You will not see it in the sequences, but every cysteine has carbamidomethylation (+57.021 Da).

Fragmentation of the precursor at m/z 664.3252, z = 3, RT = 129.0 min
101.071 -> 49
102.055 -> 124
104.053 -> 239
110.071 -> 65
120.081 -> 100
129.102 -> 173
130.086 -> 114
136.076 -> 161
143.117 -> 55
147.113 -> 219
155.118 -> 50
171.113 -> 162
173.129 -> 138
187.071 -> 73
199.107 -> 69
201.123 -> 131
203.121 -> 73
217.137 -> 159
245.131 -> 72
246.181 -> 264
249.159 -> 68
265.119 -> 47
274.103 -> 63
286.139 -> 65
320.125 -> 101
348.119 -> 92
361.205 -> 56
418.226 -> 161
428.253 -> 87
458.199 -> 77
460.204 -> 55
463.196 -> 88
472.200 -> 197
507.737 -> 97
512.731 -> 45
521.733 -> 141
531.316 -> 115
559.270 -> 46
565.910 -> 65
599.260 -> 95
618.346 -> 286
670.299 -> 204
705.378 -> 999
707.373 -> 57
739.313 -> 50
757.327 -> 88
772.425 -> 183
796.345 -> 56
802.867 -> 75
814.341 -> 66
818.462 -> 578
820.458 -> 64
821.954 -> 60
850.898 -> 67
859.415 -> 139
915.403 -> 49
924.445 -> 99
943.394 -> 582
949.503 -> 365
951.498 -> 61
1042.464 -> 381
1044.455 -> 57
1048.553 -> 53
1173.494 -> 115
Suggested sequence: TSHCLASGEVMISSLGDVK
Match confidence: very high, 99%
Modifications: only the fixed ones | Precursor error: +1.9 ppm | Share of listed intensity explained: 76% | Observed mass: 1989.954 Da
Ions assigned:
101.071 -> 49 "none"
102.055 -> 124 "Imm-E"
104.053 -> 239 "Imm-M"
110.071 -> 65 "Imm-H"
120.081 -> 100 "none"
129.102 -> 173 "y(1)-H2O"
130.086 -> 114 "y(1)-NH3"
136.076 -> 161 "none"
143.117 -> 55 "internal-LG-CO"
147.113 -> 219 "y(1)"
155.118 -> 50 "none"
171.113 -> 162 "internal-LG"
173.129 -> 138 "internal-IS-CO"
187.071 -> 73 "internal-GE"
199.107 -> 69 "none"
201.123 -> 131 "internal-IS"
203.121 -> 73 "none"
217.137 -> 159 "internal-MI-CO"
245.131 -> 72 "internal-MI"
246.181 -> 264 "y(2)"
249.159 -> 68 "none"
265.119 -> 47 "none"
274.103 -> 63 "internal-SGE"
286.139 -> 65 "internal-GEV"
320.125 -> 101 "none"
348.119 -> 92 "none"
361.205 -> 56 "y(3)"
418.226 -> 161 "y(4)"
428.253 -> 87 "none"
458.199 -> 77 "none"
460.204 -> 55 "none"
463.196 -> 88 "b(9)-H2O^2"
472.200 -> 197 "b(9)^2"
507.737 -> 97 "none"
512.731 -> 45 "b(10)-H2O^2"
521.733 -> 141 "b(10)^2"
531.316 -> 115 "y(5)"
559.270 -> 46 "none"
565.910 -> 65 "none"
599.260 -> 95 "b(5)"
618.346 -> 286 "y(6)"
670.299 -> 204 "b(6)"
705.378 -> 999 "y(7)"
707.373 -> 57 "none"
739.313 -> 50 "b(7)-H2O"
757.327 -> 88 "b(7)"
772.425 -> 183 "none"
796.345 -> 56 "b(8)-H2O"
802.867 -> 75 "none"
814.341 -> 66 "b(8)"
818.462 -> 578 "y(8)"
820.458 -> 64 "none"
821.954 -> 60 "none"
850.898 -> 67 "none"
859.415 -> 139 "none"
915.403 -> 49 "a(9)"
924.445 -> 99 "none"
943.394 -> 582 "b(9)"
949.503 -> 365 "y(9)"
951.498 -> 61 "none"
1042.464 -> 381 "b(10)"
1044.455 -> 57 "none"
1048.553 -> 53 "none"
1173.494 -> 115 "b(11)"

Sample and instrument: organism=Homo sapiens. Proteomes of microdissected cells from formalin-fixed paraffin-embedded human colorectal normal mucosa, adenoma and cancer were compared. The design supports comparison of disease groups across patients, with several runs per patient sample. Recorded for this sample: material: colorectal tissue, microdissected cells (FFPE); clinical group: adenoma. Fragment ions were generated by HCD.